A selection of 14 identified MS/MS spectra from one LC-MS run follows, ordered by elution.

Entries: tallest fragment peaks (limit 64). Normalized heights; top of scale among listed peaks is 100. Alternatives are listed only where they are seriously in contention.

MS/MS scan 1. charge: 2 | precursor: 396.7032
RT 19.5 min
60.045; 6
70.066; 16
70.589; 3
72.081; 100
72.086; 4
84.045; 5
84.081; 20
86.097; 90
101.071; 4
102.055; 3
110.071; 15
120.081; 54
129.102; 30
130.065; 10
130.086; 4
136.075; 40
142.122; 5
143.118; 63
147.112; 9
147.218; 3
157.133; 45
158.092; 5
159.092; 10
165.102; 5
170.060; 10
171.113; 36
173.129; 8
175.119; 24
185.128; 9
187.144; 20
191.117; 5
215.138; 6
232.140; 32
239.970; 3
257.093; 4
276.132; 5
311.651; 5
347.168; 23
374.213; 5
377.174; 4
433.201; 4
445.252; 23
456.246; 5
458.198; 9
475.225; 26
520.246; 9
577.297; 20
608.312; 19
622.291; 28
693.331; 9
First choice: VAFQDGR
How sure: 0.99
PTMs: none | Intensity explained: 48% | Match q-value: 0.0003 | Protein match: Cholesteryl ester transfer protein (CETP, P11597)
Peak identities: 175.119 (y1) | 232.140 (y2) | 347.168 (y3) | 475.225 (y4) | 622.291 (y5) | 311.651 (y5²⁺) | 693.331 (y6) | 171.113 (b2) | 158.092 (y1-NH3) | 458.198 (y4-NH3) | 143.118 (a2) | 276.132 (internal FQ) | 72.081 (V immonium) | 84.045 (Q-NH3 immonium) | 101.071 (Q immonium) | 120.081 (F immonium)

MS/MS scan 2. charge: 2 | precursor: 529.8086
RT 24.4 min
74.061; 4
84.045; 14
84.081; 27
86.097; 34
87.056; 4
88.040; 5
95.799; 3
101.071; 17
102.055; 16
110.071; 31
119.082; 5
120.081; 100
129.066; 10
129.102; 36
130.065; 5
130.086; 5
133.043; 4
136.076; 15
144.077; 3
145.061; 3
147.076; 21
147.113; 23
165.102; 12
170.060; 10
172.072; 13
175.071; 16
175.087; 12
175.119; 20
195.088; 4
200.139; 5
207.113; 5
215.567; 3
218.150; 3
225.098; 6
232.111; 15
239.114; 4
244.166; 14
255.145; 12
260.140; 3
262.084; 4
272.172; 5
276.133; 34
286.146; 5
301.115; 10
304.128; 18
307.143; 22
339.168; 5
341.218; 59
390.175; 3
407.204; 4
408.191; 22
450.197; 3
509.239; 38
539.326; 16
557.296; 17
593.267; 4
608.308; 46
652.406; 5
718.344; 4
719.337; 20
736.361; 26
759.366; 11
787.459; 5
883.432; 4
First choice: YSRLPVAPR
How sure: 0.90
PTMs: none | Intensity explained: 13% | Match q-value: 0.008 | Protein match: Complement C1r subcomponent-like protein (C1RL, Q9NZP8)
Peak identities: 175.119 (y1) | 272.172 (y2) | 539.326 (y5) | 652.406 (y6) | 407.204 (b3) | 787.459 (b7) | 255.145 (y2-NH3) | 390.175 (b3-NH3) | 86.097 (L/I immonium) | 136.076 (Y immonium)

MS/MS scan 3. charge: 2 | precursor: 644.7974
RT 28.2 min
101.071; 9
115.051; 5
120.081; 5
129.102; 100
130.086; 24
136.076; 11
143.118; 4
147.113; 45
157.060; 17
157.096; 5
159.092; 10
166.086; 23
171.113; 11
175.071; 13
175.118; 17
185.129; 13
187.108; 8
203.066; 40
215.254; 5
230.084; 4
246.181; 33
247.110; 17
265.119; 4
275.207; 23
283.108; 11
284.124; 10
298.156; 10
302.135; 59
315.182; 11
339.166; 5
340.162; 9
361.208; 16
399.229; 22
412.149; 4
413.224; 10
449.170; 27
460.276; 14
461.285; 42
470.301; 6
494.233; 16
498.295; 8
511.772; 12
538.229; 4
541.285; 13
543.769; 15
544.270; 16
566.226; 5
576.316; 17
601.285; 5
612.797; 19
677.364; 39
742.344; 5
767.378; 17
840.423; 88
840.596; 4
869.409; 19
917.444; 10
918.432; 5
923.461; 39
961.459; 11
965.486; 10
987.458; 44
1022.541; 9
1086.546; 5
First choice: SDVM[Oxidation]YTDWKK
How sure: 0.99
PTMs: oxidation on M4 | Intensity explained: 66% | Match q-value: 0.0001 | Protein match: Alpha-1-acid glycoprotein 2 (ORM2, P19652)
Peak identities: 147.113 (y1) | 275.207 (y2) | 461.285 (y3) | 576.316 (y4) | 677.364 (y5) | 840.423 (y6) | 987.458 (y7) | 494.233 (y7²⁺) | 1086.546 (y8) | 543.769 (y8²⁺) | 601.285 (y9²⁺) | 203.066 (b2) | 302.135 (b3) | 449.170 (b4) | 129.102 (y1-H2O) | 130.086 (y1-NH3) | 923.461 (y7-CH4SO) | 511.772 (y8-CH4SO²⁺) | 284.124 (b3-H2O) | 175.071 (a2) | 612.797 (p-CH4SO²⁺) | 247.110 (internal VM[Oxidation]) | 265.119 (internal YT) | 315.182 (internal WK) | 566.226 (internal YTDW) | 136.076 (Y immonium) | 159.092 (W immonium) | 544.270 (y8²⁺ isotope)

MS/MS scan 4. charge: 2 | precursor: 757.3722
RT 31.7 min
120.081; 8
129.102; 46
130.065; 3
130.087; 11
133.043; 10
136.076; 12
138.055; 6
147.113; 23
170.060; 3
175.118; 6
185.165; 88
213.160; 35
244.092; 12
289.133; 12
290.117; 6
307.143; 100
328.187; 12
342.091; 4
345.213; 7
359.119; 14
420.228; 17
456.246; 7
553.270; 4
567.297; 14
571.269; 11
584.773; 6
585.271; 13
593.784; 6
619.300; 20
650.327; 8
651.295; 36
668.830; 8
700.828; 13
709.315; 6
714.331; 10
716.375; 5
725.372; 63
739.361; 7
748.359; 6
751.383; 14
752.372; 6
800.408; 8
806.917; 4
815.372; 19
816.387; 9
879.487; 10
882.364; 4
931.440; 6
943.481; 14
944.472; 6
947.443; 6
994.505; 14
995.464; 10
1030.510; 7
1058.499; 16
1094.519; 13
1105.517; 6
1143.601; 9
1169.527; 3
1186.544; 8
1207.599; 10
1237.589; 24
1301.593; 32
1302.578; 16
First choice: LVDQDKTM[Oxidation]FIC[Carbamidomethyl]K
How sure: 0.99
PTMs: oxidation on M8 and carbamidomethylation on C11 | Intensity explained: 84% | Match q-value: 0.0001 | Protein match: Complement factor I (CFI, P05156)
Peak identities: 147.113 (y1) | 307.143 (y2) | 420.228 (y3) | 567.297 (y4) | 714.331 (y5) | 815.372 (y6) | 943.481 (y7) | 1058.499 (y8) | 1186.544 (y9) | 593.784 (y9²⁺) | 1301.593 (y10) | 651.295 (y10²⁺) | 700.828 (y11²⁺) | 213.160 (b2) | 328.187 (b3) | 456.246 (b4) | 571.269 (b5) | 800.408 (b7) | 947.443 (b8) | 1094.519 (b9) | 1207.599 (b10) | 129.102 (y1-H2O) | 130.087 (y1-NH3) | 289.133 (y2-H2O) | 290.117 (y2-NH3) | 751.383 (y6-CH4SO) | 994.505 (y8-CH4SO) | 1169.527 (y9-NH3) | 584.773 (y9-H2O²⁺) | 585.271 (y9-NH3²⁺) | 1237.589 (y10-CH4SO) | 619.300 (y10-CH4SO²⁺) | 668.830 (y11-CH4SO²⁺) | 553.270 (b5-H2O) | 1143.601 (b10-CH4SO) | 185.165 (a2) | 725.372 (p-CH4SO²⁺) | 748.359 (p-H2O²⁺) | 244.092 (internal DQ) | 359.119 (internal DQD) | 120.081 (F immonium) | 133.043 (C(cam) immonium)

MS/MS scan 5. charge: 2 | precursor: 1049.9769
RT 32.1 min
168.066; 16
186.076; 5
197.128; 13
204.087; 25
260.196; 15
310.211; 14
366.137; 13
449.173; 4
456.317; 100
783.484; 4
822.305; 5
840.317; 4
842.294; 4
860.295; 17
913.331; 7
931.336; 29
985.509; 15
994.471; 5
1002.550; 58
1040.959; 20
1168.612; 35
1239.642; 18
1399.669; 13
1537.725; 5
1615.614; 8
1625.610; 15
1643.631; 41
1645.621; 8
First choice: EVSSC[Carbamidomethyl]HC[Carbamidomethyl]APC[Carbamidomethyl]QGNGVPVLK
How sure: 0.90
PTMs: carbamidomethylation on C5, carbamidomethylation on C7 and carbamidomethylation on C10 | Intensity explained: 66% | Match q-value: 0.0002 | Protein match: Complement component C8 beta chain (C8B, P07358)
Peak identities: 260.196 (y2) | 456.317 (y4) | 1168.612 (y11) | 1239.642 (y12) | 1399.669 (y13) | 860.295 (b7) | 931.336 (b8) | 1643.631 (b15) | 842.294 (b7-H2O) | 913.331 (b8-H2O) | 1625.610 (b15-H2O) | 1040.959 (p-H2O²⁺) | 197.128 (internal VP) | 310.211 (internal PVL)

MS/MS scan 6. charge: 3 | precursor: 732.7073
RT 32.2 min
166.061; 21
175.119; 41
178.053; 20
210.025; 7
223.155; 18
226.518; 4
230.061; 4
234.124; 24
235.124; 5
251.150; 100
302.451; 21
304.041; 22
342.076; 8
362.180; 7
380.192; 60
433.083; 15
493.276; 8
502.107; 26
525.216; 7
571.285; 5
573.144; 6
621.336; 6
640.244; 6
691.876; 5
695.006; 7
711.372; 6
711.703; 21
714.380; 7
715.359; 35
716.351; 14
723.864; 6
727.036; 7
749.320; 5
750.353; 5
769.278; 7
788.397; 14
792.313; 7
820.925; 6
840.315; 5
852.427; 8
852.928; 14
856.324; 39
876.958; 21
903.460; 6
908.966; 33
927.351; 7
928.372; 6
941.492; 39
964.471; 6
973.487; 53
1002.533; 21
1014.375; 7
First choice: LHELQEKLSPLGEEM[Oxidation]RDR
How sure: 0.90
PTMs: oxidation on M15 | Intensity explained: 52% | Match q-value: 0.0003 | Protein match: Apolipoprotein A-I (APOA1, P02647)
Peak identities: 175.119 (y1) | 788.397 (y13²⁺) | 852.427 (y14²⁺) | 908.966 (y15²⁺) | 973.487 (y16²⁺) | 251.150 (b2) | 380.192 (b3) | 493.276 (b4) | 621.336 (b5) | 715.359 (y12-NH3²⁺) | 941.492 (y16-CH4SO²⁺) | 362.180 (b3-H2O) | 223.155 (a2) | 711.372 (p-CH4SO³⁺) | 727.036 (p-NH3³⁺) | 852.928 (y14²⁺ isotope)

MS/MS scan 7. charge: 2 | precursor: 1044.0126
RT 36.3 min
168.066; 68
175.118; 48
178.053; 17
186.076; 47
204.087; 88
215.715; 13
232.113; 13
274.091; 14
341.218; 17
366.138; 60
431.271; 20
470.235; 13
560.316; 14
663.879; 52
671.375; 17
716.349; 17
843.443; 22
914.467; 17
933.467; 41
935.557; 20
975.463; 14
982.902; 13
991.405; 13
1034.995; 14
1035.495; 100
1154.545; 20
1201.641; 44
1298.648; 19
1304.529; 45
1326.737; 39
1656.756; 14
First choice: C[Carbamidomethyl]VPVC[Carbamidomethyl]GVPREPFEEKQR
How sure: 0.90
PTMs: carbamidomethylation on C1 and carbamidomethylation on C5 | Intensity explained: 34% | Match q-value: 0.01 | Protein match: Complement C1s subcomponent (C1S, P09871)
Peak identities: 175.118 (y1) | 431.271 (y3) | 560.316 (y4) | 933.467 (y7) | 914.467 (y15²⁺) | 1154.545 (b10) | 1656.756 (b14) | 1298.648 (y10-NH3) | 232.113 (a2) | 1034.995 (p-H2O²⁺) | 1035.495 (p-NH3²⁺)

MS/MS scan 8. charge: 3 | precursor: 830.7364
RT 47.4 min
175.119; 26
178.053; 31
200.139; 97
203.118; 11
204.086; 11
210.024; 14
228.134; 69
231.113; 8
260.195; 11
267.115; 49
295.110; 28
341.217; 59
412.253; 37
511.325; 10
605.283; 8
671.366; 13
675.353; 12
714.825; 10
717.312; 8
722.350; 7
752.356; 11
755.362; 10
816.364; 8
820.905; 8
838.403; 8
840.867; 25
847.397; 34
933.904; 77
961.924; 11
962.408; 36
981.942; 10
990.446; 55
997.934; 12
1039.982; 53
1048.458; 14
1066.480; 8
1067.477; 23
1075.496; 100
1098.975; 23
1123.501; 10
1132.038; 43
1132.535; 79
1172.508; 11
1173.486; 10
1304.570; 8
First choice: NLIAVLGEHDLSEHDGDEQSRR
How sure: 0.90
PTMs: none | Intensity explained: 67% | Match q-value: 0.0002 | Protein match: Coagulation factor VII (F7, P08709)
Peak identities: 175.119 (y1) | 675.353 (y5) | 847.397 (y7) | 714.825 (y12²⁺) | 840.867 (y14²⁺) | 933.904 (y16²⁺) | 990.446 (y17²⁺) | 1039.982 (y18²⁺) | 1075.496 (y19²⁺) | 1132.038 (y20²⁺) | 228.134 (b2) | 341.217 (b3) | 412.253 (b4) | 511.325 (b5) | 981.942 (y17-NH3²⁺) | 1066.480 (y19-H2O²⁺) | 200.139 (a2) | 1132.535 (y20²⁺ isotope)

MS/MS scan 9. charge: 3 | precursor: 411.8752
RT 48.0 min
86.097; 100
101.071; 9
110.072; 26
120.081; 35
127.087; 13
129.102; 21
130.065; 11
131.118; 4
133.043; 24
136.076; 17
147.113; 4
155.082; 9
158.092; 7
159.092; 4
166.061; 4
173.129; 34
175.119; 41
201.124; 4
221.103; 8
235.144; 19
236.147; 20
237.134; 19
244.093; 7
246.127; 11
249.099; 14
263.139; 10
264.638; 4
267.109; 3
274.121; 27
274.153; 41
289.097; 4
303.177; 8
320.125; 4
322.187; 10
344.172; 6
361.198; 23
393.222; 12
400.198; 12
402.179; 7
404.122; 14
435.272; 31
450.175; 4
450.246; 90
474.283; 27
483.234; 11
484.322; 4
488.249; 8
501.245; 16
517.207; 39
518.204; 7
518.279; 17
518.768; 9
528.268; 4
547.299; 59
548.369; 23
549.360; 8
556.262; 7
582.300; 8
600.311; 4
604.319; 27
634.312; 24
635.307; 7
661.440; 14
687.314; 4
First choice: LC[Carbamidomethyl]QDLGPGAFR
How sure: 0.99
PTMs: carbamidomethylation on C2 | Intensity explained: 54% | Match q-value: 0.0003 | Protein match: Alpha-2-antiplasmin (SERPINF2, P08697)
Peak identities: 175.119 (y1) | 322.187 (y2) | 393.222 (y3) | 450.246 (y4) | 547.299 (y5) | 274.153 (y5²⁺) | 604.319 (y6) | 274.121 (b2) | 402.179 (b3) | 517.207 (b4) | 687.314 (b6) | 158.092 (y1-NH3) | 246.127 (a2) | 127.087 (internal GP-CO) | 155.082 (internal GP) | 244.093 (internal QD) | 289.097 (internal C[Carbamidomethyl]Q) | 404.122 (internal C[Carbamidomethyl]QD) | 86.097 (L/I immonium) | 101.071 (Q immonium) | 120.081 (F immonium) | 133.043 (C(cam) immonium)
Likely also present: VHYTVC[Carbamidomethyl]IWR (3+), giving 237.134 (b2) | 361.198 (y2) | 400.198 (b3) | 474.283 (y3) | 501.245 (b4) | 600.311 (b5) | 634.312 (y4)

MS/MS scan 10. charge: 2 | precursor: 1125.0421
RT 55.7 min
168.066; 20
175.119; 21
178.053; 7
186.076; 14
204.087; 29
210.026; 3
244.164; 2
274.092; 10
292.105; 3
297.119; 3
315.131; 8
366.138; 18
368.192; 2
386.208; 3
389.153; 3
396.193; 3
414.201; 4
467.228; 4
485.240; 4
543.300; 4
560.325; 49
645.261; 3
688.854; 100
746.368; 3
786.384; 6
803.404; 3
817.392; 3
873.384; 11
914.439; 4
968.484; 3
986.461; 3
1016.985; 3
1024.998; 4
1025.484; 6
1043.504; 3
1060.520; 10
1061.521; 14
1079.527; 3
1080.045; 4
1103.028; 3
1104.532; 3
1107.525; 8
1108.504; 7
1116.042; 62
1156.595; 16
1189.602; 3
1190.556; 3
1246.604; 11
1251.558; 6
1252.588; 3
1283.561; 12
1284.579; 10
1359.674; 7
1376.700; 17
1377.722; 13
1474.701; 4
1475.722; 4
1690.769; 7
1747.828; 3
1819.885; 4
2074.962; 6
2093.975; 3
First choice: EANVAC[Carbamidomethyl]LDLGFQQGADTQRR
How sure: 0.99
PTMs: carbamidomethylation on C6 | Intensity explained: 59% | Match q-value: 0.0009 | Protein match: Complement factor I (CFI, P05156)
Peak identities: 175.119 (y1) | 560.325 (y4) | 803.404 (y7) | 1376.700 (y12) | 688.854 (y12²⁺) | 746.368 (y13²⁺) | 1024.998 (y18²⁺) | 1060.520 (y19²⁺) | 315.131 (b3) | 414.201 (b4) | 485.240 (b5) | 645.261 (b6) | 873.384 (b8) | 986.461 (b9) | 1190.556 (b11) | 2074.962 (b19) | 543.300 (y4-NH3) | 786.384 (y7-NH3) | 914.439 (y8-NH3) | 1246.604 (y11-NH3) | 1359.674 (y12-NH3) | 1474.701 (y13-NH3) | 1747.828 (y15-NH3) | 297.119 (b3-H2O) | 396.193 (b4-H2O) | 467.228 (b5-H2O) | 1025.484 (b10-H2O) | 1116.042 (p-H2O²⁺)

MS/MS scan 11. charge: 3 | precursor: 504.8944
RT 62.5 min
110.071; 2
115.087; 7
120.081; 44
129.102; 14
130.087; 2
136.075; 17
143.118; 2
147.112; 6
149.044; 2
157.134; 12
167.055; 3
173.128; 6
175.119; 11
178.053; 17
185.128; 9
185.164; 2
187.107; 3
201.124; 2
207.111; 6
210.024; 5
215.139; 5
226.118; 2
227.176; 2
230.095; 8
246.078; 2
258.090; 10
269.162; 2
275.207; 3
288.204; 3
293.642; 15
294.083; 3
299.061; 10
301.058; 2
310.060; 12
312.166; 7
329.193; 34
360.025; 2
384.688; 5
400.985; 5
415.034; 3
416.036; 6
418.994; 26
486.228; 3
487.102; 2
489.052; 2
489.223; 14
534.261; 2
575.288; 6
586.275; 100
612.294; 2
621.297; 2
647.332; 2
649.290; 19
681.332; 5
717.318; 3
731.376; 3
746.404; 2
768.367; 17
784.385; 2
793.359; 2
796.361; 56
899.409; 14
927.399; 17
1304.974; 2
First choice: DVRDYFMPC[Carbamidomethyl]PGR
How sure: 0.99
PTMs: carbamidomethylation on C9 | Intensity explained: 64% | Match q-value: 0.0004 | Protein match: Hemopexin (HPX, P02790)
Peak identities: 175.119 (y1) | 329.193 (y3) | 489.223 (y4) | 586.275 (y5) | 293.642 (y5²⁺) | 717.318 (y6) | 486.228 (b4) | 649.290 (b5) | 796.361 (b6) | 927.399 (b7) | 312.166 (y3-NH3) | 187.107 (a2) | 621.297 (a5) | 768.367 (a6) | 899.409 (a7) | 230.095 (internal PC[Carbamidomethyl]-CO) | 258.090 (internal PC[Carbamidomethyl]) | 120.081 (F immonium) | 136.075 (Y immonium)

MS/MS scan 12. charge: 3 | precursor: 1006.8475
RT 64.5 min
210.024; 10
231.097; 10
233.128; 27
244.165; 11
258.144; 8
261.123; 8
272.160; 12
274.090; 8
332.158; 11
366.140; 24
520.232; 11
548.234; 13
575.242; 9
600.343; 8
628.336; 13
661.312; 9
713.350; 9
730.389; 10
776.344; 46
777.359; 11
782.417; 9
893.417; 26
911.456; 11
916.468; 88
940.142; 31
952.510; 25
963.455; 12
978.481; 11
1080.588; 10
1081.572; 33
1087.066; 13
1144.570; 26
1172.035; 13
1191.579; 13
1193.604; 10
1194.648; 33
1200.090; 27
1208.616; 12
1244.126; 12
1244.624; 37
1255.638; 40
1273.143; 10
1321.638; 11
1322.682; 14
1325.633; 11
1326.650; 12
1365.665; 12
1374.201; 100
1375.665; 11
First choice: SLAPYAQDTQEKLNHQLEGLTFQMKK
How sure: 0.90
PTMs: none | Intensity explained: 43% | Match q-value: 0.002 | Protein match: Apolipoprotein A-IV (APOA4, P06727)
Peak identities: 782.417 (y6) | 952.510 (y8) | 1081.572 (y9) | 1194.648 (y10) | 1322.682 (y11) | 730.389 (y12²⁺) | 1087.066 (y18²⁺) | 1144.570 (y19²⁺) | 1208.616 (y20²⁺) | 1244.126 (y21²⁺) | 1374.201 (y23²⁺) | 940.142 (y24³⁺) | 272.160 (b3) | 1200.090 (y20-NH3²⁺) | 1365.665 (y23-NH3²⁺) | 713.350 (b7-H2O) | 244.165 (a3) | 332.158 (internal APY) | 575.242 (internal PYAQD)

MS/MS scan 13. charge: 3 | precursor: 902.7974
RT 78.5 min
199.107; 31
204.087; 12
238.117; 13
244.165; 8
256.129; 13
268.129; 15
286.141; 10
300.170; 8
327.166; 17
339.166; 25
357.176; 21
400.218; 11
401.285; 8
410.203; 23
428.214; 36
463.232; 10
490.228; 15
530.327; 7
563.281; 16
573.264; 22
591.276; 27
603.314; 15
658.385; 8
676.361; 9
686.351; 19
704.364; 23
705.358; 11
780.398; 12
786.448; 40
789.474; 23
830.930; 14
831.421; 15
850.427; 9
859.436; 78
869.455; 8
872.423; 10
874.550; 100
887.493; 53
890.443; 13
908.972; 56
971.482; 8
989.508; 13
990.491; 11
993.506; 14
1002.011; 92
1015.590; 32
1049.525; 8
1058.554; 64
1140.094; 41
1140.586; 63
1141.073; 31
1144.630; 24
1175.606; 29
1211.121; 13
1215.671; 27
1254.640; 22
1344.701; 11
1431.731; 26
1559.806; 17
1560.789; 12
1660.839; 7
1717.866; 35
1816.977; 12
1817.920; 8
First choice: TPSAAYLWVGTGASEAEKTGAQELLR
How sure: 0.99
PTMs: none | Intensity explained: 83% | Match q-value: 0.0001 | Protein match: Gelsolin (GSN, P06396)
Peak identities: 401.285 (y3) | 530.327 (y4) | 658.385 (y5) | 786.448 (y7) | 887.493 (y8) | 1015.590 (y9) | 1144.630 (y10) | 1215.671 (y11) | 1344.701 (y12) | 1431.731 (y13) | 1559.806 (y15) | 780.398 (y15²⁺) | 1660.839 (y16) | 830.930 (y16²⁺) | 1717.866 (y17) | 859.436 (y17²⁺) | 908.972 (y18²⁺) | 1002.011 (y19²⁺) | 1058.554 (y20²⁺) | 1140.094 (y21²⁺) | 1175.606 (y22²⁺) | 1211.121 (y23²⁺) | 1254.640 (y24²⁺) | 199.107 (b2) | 286.141 (b3) | 357.176 (b4) | 428.214 (b5) | 591.276 (b6) | 704.364 (b7) | 890.443 (b8) | 989.508 (b9) | 850.427 (y17-H2O²⁺) | 993.506 (y19-NH3²⁺) | 268.129 (b3-H2O) | 339.166 (b4-H2O) | 410.203 (b5-H2O) | 573.264 (b6-H2O) | 686.351 (b7-H2O) | 872.423 (b8-H2O) | 971.482 (b9-H2O) | 400.218 (a5) | 563.281 (a6) | 676.361 (a7) | 238.117 (internal PSA-H2O) | 256.129 (internal PSA) | 300.170 (internal LW) | 327.166 (internal PSAA) | 463.232 (internal YLW) | 490.228 (internal PSAAY) | 603.314 (internal PSAAYL) | 1140.586 (y21²⁺ isotope)

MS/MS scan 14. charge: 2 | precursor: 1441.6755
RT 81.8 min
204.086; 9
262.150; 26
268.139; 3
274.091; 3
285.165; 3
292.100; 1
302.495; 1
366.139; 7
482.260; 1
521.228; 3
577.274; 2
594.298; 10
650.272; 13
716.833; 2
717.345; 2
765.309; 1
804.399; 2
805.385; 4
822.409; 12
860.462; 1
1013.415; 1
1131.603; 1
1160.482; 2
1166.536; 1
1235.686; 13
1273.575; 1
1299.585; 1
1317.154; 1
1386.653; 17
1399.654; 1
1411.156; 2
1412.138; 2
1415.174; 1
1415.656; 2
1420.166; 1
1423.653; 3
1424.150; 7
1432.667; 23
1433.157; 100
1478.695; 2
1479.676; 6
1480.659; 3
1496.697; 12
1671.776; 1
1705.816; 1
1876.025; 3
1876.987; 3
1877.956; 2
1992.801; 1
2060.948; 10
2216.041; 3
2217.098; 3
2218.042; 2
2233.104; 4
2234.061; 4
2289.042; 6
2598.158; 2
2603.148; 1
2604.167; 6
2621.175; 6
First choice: QRPPDLDTSSNAVDLLFFTDESGDSR
How sure: 0.90
PTMs: none | Intensity explained: 77% | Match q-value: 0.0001 | Protein match: Complement C1r subcomponent (C1R, P00736)
Peak identities: 262.150 (y2) | 521.228 (y5) | 650.272 (y6) | 765.309 (y7) | 1013.415 (y9) | 1160.482 (y10) | 1273.575 (y11) | 1386.653 (y12) | 1671.776 (y15) | 2060.948 (y19) | 2289.042 (y21) | 2598.158 (y24) | 1299.585 (y24²⁺) | 285.165 (b2) | 594.298 (b5) | 822.409 (b7) | 1496.697 (b14) | 805.385 (b15²⁺) | 2233.104 (b20) | 2621.175 (b24) | 268.139 (b2-NH3) | 577.274 (b5-NH3) | 804.399 (b7-H2O) | 1478.695 (b14-H2O) | 1479.676 (b14-NH3) | 1705.816 (b16-NH3) | 2216.041 (b20-NH3) | 2603.148 (b24-H2O) | 2604.167 (b24-NH3) | 1432.667 (p-H2O²⁺) | 1433.157 (p-NH3²⁺)

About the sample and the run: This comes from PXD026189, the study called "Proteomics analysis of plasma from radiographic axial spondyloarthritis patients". The sample is from Homo sapiens. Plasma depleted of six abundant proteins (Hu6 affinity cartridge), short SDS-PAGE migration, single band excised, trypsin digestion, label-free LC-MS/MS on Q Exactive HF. Recorded for this sample: material: depleted plasma; treatment: adalimumab; clinical group: axial spondyloarthritis, non-responder. Proteins were cut into peptides with trypsin. MS instrument: Q Exactive HF.